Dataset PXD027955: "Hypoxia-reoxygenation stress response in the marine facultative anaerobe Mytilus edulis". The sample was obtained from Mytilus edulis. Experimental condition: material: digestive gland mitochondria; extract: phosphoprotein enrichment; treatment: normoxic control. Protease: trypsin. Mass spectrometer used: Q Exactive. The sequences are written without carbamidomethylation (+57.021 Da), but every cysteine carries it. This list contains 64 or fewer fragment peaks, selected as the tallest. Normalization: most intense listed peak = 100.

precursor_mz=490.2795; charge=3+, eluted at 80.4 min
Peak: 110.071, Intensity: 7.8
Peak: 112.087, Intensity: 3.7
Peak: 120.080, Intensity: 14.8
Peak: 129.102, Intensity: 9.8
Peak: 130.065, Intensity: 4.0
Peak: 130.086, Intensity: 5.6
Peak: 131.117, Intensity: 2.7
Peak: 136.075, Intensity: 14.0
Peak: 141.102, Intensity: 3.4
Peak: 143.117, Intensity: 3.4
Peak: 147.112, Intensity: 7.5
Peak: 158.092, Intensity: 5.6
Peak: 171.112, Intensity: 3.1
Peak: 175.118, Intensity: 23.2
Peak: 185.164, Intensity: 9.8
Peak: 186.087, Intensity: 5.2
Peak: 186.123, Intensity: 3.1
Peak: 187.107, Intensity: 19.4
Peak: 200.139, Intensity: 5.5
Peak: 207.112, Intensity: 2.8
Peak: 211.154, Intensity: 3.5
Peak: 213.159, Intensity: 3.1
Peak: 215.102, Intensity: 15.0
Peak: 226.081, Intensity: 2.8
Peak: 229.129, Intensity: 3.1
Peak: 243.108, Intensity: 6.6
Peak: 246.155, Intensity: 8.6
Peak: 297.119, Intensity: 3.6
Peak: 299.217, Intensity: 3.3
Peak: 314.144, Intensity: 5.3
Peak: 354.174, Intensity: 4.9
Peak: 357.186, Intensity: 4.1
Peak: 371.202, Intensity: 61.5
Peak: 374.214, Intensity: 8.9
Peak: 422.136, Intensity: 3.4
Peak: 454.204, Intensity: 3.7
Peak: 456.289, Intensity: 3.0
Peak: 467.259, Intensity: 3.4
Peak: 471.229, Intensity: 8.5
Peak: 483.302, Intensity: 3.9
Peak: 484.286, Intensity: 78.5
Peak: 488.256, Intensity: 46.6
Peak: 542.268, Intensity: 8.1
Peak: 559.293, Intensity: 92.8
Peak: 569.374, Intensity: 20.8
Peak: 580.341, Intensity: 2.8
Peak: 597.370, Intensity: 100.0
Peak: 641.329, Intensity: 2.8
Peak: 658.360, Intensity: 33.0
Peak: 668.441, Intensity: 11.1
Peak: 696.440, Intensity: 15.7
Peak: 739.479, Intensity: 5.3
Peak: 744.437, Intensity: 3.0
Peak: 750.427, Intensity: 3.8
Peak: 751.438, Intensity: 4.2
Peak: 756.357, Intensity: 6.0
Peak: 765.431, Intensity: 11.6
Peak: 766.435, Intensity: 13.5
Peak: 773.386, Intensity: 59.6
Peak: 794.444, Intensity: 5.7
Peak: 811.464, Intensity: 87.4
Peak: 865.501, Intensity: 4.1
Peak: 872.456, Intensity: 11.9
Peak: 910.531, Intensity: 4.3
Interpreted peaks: 175.118 [y1] | 246.155 [y2] | 374.214 [y3] | 488.256 [y4] | 559.293 [y5] | 658.360 [y6] | 773.386 [y7] | 872.456 [y8] | 371.202 [b3] | 484.286 [b4] | 597.370 [b5] | 696.440 [b6] | 811.464 [b7] | 910.531 [b8] | 158.092 [y1-NH3] | 229.129 [y2-NH3] | 357.186 [y3-NH3] | 471.229 [y4-NH3] | 542.268 [y5-NH3] | 641.329 [y6-NH3] | 756.357 [y7-NH3] | 120.080 [b2-NH3²⁺] | 354.174 [b3-NH3] | 467.259 [b4-NH3] | 580.341 [b5-NH3] | 794.444 [b7-NH3] | 456.289 [a4] | 569.374 [a5] | 668.441 [a6] | 143.117 [int VA-CO] | 171.112 [int VA] | 185.164 [int LV-CO] | 186.087 [int AN] | 187.107 [int VD-CO] | 213.159 [int LV] | 215.102 [int VD] | 243.108 [int NQ] | 314.144 [int ANQ] | 112.087 [immonium R-NH3]
Proposed peptide: RVDILVDVANQAR
Confidence in the match: 99%
Not ruled out: none
Monoisotopic mass: 1467.8158 Da; Intensity explained: 86%; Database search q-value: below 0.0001; Species: Mytilus edulis; Precursor neutral mass: 1467.817 Da; Order not shown by the fragments: R1-D3